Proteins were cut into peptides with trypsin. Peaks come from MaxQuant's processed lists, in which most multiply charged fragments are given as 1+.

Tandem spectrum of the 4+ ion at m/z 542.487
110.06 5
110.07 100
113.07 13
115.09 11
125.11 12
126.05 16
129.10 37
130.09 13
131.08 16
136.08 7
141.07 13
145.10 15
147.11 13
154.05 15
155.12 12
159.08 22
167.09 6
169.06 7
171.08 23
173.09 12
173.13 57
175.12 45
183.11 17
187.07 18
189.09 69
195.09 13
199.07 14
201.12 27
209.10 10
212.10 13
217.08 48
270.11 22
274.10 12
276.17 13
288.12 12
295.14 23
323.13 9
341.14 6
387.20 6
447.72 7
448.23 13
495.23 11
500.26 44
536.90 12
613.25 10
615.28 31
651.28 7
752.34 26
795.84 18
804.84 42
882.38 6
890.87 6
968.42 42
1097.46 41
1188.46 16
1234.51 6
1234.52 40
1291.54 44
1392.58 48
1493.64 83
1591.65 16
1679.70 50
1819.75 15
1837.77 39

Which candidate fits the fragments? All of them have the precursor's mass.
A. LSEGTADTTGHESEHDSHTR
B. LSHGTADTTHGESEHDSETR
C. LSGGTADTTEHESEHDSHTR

Answer A: LSEGTADTTGHESEHDSHTR.

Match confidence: firm, 99%
Annotation: 110.07 [immonium H], 131.08 [int(GT-CO)], 141.07 [int(GT-H2O)], 145.10 [int(TA-CO)], 159.08 [int(GT)], 167.09 [int(GH-CO)], 169.06 [int(EG-H2O)], 173.09 [int(TA)], 173.13 [a2], 175.12 [y1], 183.11 [b2-H2O], 187.07 [int(EG)], 189.09 [int(SE-CO)], 195.09 [int(GH)], 199.07 [int(SE-H2O)], 201.12 [b2], 217.08 [int(SE)], 270.11 [int(EGT-H2O)], 274.10 [int(SEG)], 276.17 [y2], 288.12 [int(EGT)], 500.26 [y4], 536.90 [y14 3+], 613.25 [y17 3+], 615.28 [y5], 752.34 [y6], 795.84 [y14-H2O 2+], 804.84 [y14 2+], 890.87 [y16 2+], 968.42 [y8], 1097.46 [y9], 1234.52 [y10], 1291.54 [y11], 1392.58 [y12], 1493.64 [y13], 1591.65 [y14-NH3], 1679.70 [y15], 1819.75 [y17-H2O], 1837.77 [y17]